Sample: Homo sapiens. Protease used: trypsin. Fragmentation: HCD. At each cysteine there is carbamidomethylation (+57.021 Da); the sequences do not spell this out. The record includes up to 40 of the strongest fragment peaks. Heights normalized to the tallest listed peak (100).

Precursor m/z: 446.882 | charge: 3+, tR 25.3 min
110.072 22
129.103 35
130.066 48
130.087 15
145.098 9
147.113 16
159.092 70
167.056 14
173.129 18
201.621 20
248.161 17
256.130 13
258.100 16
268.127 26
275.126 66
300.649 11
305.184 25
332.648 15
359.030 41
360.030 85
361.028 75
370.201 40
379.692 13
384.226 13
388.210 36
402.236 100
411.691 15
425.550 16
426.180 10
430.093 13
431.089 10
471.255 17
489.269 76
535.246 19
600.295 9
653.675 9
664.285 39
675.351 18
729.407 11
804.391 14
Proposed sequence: HHLM[+15.9949]EWSPGTK (99%)
Modified residues: oxidation on M4 | Formula: C59H87N17O17S | Calculated monoisotopic mass: 1337.6187 Da | From protein: Uncharacterized protein C1orf94 (C1orf94, Q6P1W5) | Position in protein: 333-343 | Organism: Homo sapiens | Measured neutral mass: 1337.624 Da | Order not fixed by the main ion series: none
Fragment ions:
  110.072 imm H
  129.103 y1-H2O
  130.087 y1-NH3
  147.113 y1
  159.092 imm W
  201.621 y4++
  248.161 y2
  256.130 PGT internal
  268.127 b4++
  275.126 b2
  305.184 y3
  332.648 b5++
  370.201 b3-H2O
  384.226 y4-H2O
  388.210 b3
  402.236 y4
  425.550 precursor-CH4SO+++
  471.255 y5-H2O
  489.269 y5
  535.246 b4
  600.295 b5-CH4SO
  664.285 b5
  675.351 y6
  804.391 y7